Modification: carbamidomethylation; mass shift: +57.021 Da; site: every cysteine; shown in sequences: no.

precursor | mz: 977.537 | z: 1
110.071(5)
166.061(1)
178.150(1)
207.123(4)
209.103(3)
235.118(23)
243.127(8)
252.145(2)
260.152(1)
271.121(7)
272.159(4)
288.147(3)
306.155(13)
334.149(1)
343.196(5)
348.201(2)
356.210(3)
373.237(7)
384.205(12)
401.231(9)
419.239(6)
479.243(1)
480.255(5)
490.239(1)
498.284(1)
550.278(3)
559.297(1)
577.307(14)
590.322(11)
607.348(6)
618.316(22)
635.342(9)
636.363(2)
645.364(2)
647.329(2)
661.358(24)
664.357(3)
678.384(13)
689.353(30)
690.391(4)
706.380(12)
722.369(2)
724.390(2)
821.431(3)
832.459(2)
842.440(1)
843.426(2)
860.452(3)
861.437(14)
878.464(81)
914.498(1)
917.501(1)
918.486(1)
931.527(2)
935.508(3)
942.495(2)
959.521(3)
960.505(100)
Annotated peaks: y(3) (272.159), y(4) (343.196), y(5) (480.255), y(6) (577.307), y(7) (690.391), y(8) (821.431), b(2) (288.147), b(3) (401.231), b(4) (498.284), b(5) (635.342), b(6) (706.380), b(8) (860.452), b(5)-NH3 (618.316), b(6)-NH3 (689.353), b(8)-H2O (842.440), b(8)-NH3 (843.426), a(2) (260.152), a(3) (373.237), a(5) (607.348), a(6) (678.384), a(8) (832.459), precursor-H2O (959.521), precursor-NH3 (960.505), int. PH-CO (207.123), int. HA (209.103), int. PH (235.118), int. PHA (306.155), int. LPH (348.201), int. LPHA (419.239), int. MLPH (479.243), imm H (110.071)
What it could be:
1) RMLPHAPGV (prob. 0.99)
PTMs: none
Elemental formula: C43H72N14O10S
Explained intensity: 62%
Bonds covered: 7 of 8
Residues whose order the peaks leave open: P7-G8

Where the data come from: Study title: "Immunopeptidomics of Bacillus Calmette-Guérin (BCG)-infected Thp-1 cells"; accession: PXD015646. The workflow contained no protease digestion step. The data come from Orbitrap Fusion Lumos.